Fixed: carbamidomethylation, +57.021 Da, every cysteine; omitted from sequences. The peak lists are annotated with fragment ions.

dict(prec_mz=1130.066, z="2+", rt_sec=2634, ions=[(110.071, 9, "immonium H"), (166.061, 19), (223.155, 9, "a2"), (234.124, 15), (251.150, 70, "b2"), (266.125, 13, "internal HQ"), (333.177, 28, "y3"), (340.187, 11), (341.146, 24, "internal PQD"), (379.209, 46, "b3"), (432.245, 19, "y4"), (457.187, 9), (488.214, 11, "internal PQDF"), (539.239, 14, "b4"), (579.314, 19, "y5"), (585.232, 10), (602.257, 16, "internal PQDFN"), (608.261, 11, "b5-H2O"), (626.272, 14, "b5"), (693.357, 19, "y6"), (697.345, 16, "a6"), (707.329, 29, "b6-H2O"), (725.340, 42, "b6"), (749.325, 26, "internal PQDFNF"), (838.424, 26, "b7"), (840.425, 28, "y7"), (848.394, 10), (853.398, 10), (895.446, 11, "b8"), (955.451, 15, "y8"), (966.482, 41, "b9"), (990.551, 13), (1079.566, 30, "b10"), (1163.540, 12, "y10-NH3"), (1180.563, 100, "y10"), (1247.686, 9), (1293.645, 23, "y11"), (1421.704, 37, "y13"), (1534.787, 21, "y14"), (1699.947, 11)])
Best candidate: IHQCSVIGALPQDFNFVGEK
Assignment confidence: very high
Modified residues: only the fixed ones
Chemical formula: C101H155N27O30S
Monoisotopic mass: 2258.1154 Da
Explained intensity: 87%
Bonds covered: 15 of 19
Measured neutral mass: 2258.117 Da
Order taken from the database: I1-H2, P11-Q12, G18-K20

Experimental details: Organism of origin: Prevotella intermedia ATCC 25611 = DSM 20706. Recorded for this sample: strain: ATCC 25611. The peptides come from proteins digested with trypsin. What were the spectra measured on? Orbitrap Fusion Lumos.